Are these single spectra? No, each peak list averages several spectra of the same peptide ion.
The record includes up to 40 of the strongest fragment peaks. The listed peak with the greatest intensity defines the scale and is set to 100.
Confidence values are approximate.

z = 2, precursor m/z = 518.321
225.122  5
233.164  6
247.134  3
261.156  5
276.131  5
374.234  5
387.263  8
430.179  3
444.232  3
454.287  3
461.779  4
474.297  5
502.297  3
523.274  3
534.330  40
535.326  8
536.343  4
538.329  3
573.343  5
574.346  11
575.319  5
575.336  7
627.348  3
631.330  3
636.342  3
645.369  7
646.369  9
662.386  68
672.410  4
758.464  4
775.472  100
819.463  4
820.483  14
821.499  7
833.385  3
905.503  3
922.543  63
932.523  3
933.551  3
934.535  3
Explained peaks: 775.47 is y(6); 662.39 is y(5); 922.54 is y(7); 534.33 is y(4); 535.33 is y(4) isotope; 387.26 is y(3); 645.37 is y(5)-NH3; 233.16 is a(2); 276.13 is internal QF; 374.23 is b(3); 261.16 is b(2); 474.30 is a(4); 461.78 is y(7)++; 758.46 is y(6)-NH3; 905.50 is y(7)-NH3; 502.30 is b(4)
Sequences that fit:
- IFLQFLVR (very high)
Formula: C52H82N12O10 | Bonds covered: 5 of 7 | Protein: Photosystem I assembly protein Ycf4 (ycf4, P46642) | Residues: 116-123 | Residues whose order the peaks leave open: L6-R8

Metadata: The sample derives from Zea mays. Fragmentation was carried out by CID.